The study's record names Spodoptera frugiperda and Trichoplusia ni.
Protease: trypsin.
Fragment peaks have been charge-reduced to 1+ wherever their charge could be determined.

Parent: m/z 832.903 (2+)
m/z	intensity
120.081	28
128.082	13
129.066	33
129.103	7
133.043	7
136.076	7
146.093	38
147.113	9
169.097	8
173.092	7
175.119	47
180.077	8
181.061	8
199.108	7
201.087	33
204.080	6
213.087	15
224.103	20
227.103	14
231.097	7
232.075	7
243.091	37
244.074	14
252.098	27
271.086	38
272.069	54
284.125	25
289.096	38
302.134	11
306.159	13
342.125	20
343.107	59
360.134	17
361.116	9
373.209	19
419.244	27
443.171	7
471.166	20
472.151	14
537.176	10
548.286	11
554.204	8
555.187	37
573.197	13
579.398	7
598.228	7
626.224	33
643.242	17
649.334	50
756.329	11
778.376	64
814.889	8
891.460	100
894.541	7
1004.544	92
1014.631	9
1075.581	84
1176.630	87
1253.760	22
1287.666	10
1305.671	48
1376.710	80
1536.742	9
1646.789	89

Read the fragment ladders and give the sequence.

Precursor m/z 832.903 at 2+ works out to 1663.791 Da neutral mass.

The y-ion series, read from the C-terminus, with a start of 19.018 (water plus a proton):
y1 175.119: +156.101 = R
y2 306.159: +131.040 = M
y3 419.244: +113.085 = L/I
y4 548.286: +129.042 = E
y5 649.334: +101.048 = T
y6 778.376: +129.042 = E
y7 891.460: +113.084 = L/I
y8 1004.544: +113.084 = L/I
y9 1075.581: +71.037 = A
y10 1176.630: +101.049 = T
y11 1305.671: +129.041 = E
y12 1376.710: +71.039 = A
y13 1536.742: +160.032 = C(+57.02)
The gap from the last y ion to the whole peptide (MH+) is 128.06, which corresponds to Q

Stepping through the b ions from the N-terminus, beginning from a proton (1.007):
b2 289.096: +288.089 = possibly C(+57.02) + Q
b3 360.134: +71.038 = A

Matched peptide: QC(cam)AETALLETELMR. Calculated mass: 1663.791 Da. The ladders do not distinguish L from I.

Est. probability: 99%
Ion assignments:
133.043  imm(C(cam))
173.092  internal TA
175.119  y1
201.087  internal AE
204.080  internal C(cam)A-CO
213.087  internal ET-H2O
231.097  internal ET
232.075  internal C(cam)A
271.086  b2-H2O
272.069  b2-NH3
284.125  internal AET-H2O
289.096  b2
302.134  internal AET
306.159  y2
342.125  b3-H2O
343.107  b3-NH3
360.134  b3
361.116  internal C(cam)AE
419.244  y3
471.166  b4-H2O
472.151  b4-NH3
548.286  y4
573.197  b5-NH3
649.334  y5
756.329  b7-H2O
778.376  y6
891.460  y7
1004.544  y8
1075.581  y9
1176.630  y10
1287.666  y11-H2O
1305.671  y11
1376.710  y12
1536.742  y13